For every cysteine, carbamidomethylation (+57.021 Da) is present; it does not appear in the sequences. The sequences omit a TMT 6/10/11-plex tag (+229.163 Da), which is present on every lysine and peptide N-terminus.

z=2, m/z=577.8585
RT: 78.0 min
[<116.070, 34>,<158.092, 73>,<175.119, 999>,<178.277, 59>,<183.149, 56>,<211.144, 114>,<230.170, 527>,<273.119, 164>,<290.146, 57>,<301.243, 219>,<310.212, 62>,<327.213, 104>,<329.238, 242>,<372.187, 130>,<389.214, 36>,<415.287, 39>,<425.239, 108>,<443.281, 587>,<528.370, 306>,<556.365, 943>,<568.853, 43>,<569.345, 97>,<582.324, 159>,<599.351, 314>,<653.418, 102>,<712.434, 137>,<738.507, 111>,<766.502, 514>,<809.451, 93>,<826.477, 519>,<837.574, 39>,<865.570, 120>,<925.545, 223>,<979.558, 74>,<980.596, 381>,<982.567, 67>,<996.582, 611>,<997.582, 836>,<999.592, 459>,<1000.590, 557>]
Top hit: VNLPIVDR (prob. 99%)
Mass error: +0.2 ppm; Matched intensity: 71%; Cleavage: one end was not made by the enzyme; Stretches of unproven order: none
Peaks accounted for:
175.119  y1 +R
290.146  y2 +D
389.214  y3 +V
599.351  y5 +PI
712.434  y6 +L
826.477  y7 +N
329.238  b1 +V
443.281  b2 +N
556.365  b3 +L
653.418  b4 +P
766.502  b5 +I
865.570  b6 +V
980.596  b7 +D
158.092  y1-NH3
273.119  y2-NH3
372.187  y3-NH3
582.324  y5-NH3
809.451  y7-NH3
301.243  a1
415.287  a2
528.370  a3
738.507  a5
837.574  a6
568.853  p-H2O^2
569.345  p-NH3^2
183.149  internal LP-CO
211.144  internal LP
310.212  internal PIV
425.239  internal PIVD
230.170  whole tag

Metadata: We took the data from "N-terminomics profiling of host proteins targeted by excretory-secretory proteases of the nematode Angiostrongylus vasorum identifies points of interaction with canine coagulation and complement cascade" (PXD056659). The study covers Canis lupus familiaris and Angiostrongylus vasorum. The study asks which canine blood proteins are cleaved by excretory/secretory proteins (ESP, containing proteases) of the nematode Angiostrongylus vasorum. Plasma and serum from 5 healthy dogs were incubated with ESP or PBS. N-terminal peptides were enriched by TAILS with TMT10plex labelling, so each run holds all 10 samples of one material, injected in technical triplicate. Recorded for this sample: material: serum; health: healthy; tmt channels: Angiostrongylus vasorum ESP-treated and PBS control, 5 dogs each; extract: post-polymer N-terminal peptides (TAILS). Protein cleavage by trypsin. Measured on Orbitrap Fusion Lumos (HCD).